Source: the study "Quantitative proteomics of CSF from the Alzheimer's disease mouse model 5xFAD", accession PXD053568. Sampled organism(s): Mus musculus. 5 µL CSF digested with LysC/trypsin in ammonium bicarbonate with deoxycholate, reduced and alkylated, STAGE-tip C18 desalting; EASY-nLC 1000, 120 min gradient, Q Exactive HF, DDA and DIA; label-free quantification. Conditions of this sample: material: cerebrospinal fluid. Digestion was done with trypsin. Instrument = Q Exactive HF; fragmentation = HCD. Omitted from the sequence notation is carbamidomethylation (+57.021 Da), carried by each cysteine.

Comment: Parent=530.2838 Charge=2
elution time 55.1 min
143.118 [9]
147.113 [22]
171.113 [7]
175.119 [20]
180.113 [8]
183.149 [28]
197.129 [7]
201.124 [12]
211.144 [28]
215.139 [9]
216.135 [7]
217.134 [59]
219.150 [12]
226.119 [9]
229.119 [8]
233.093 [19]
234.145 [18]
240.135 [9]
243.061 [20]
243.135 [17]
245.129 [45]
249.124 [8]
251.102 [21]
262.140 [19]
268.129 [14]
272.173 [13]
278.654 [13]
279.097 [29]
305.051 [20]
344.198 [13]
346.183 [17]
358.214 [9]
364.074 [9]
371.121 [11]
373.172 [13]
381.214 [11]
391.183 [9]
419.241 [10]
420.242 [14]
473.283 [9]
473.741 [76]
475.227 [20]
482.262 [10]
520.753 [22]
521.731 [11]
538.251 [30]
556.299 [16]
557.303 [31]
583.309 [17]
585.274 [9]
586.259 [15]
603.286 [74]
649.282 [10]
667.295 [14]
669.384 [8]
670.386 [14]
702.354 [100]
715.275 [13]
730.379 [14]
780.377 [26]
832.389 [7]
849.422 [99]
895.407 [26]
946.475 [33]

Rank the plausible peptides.
- LPFVQENGR, probability 99%

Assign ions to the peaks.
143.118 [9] unknown
147.113 [22] unknown
171.113 [7] unknown
175.119 [20] y1
180.113 [8] unknown
183.149 [28] a2
197.129 [7] unknown
201.124 [12] unknown
211.144 [28] b2
215.139 [9] unknown
216.135 [7] unknown
217.134 [59] internal-PF-CO
219.150 [12] unknown
226.119 [9] unknown
229.119 [8] unknown
233.093 [19] unknown
234.145 [18] unknown
240.135 [9] unknown
243.061 [20] unknown
243.135 [17] unknown
245.129 [45] internal-PF
249.124 [8] unknown
251.102 [21] unknown
262.140 [19] unknown
268.129 [14] unknown
272.173 [13] unknown
278.654 [13] unknown
279.097 [29] unknown
305.051 [20] unknown
344.198 [13] internal-PFV
346.183 [17] y3
358.214 [9] b3
364.074 [9] unknown
371.121 [11] unknown
373.172 [13] unknown
381.214 [11] unknown
391.183 [9] unknown
419.241 [10] unknown
420.242 [14] unknown
473.283 [9] unknown
473.741 [76] y8²⁺
475.227 [20] y4
482.262 [10] unknown
520.753 [22] unknown
521.731 [11] unknown
538.251 [30] unknown
556.299 [16] unknown
557.303 [31] unknown
583.309 [17] unknown
585.274 [9] y5-H2O
586.259 [15] y5-NH3
603.286 [74] y5
649.282 [10] unknown
667.295 [14] unknown
669.384 [8] unknown
670.386 [14] unknown
702.354 [100] y6
715.275 [13] unknown
730.379 [14] unknown
780.377 [26] unknown
832.389 [7] y7-NH3
849.422 [99] y7
895.407 [26] unknown
946.475 [33] y8
Further peaks fit a co-eluting peptide: YDIEFEDK [z=2] - y1 147.11, y2 262.14, b2 279.10, y3 391.18, y4 538.25, y5 667.30, y6 780.38, y7 895.41